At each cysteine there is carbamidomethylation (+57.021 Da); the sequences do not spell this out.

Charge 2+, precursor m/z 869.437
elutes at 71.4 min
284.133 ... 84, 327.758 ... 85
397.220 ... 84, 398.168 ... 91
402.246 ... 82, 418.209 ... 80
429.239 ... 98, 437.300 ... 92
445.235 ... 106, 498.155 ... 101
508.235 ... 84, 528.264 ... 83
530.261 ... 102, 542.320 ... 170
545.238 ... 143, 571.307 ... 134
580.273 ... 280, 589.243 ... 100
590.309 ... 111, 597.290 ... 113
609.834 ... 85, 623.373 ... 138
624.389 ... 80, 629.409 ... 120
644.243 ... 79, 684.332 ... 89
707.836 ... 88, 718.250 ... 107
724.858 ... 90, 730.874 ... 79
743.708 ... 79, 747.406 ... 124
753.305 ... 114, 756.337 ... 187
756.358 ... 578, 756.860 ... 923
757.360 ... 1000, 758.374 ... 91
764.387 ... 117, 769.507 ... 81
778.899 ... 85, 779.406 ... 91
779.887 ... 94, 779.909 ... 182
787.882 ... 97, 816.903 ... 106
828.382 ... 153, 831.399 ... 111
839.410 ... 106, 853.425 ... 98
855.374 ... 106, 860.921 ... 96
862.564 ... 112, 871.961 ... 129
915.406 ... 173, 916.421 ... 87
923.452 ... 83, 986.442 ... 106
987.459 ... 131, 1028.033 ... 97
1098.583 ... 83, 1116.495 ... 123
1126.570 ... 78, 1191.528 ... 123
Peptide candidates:
1. LLPWLEASFTAASM[+15.9949]GK, medium, 80%
Measured neutral mass: 1736.859 Da
Assignments: y5-CH4SO+ (445.24), y6+ (580.27), y13++ (707.84), y14++ (756.36), y14++ isotope (756.86), y14++ 2nd isotope (757.36), y8-CH4SO+ (764.39), y8+ (828.38), prec-NH3++ (860.92), y9+ (915.41), y10+ (986.44)

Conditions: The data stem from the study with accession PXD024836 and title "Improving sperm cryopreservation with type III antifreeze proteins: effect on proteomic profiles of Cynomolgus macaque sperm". Sample conditions: organism: Macaca fascicularis; material: sperm. Cleaved with trypsin. Data were collected on timsTOF Pro.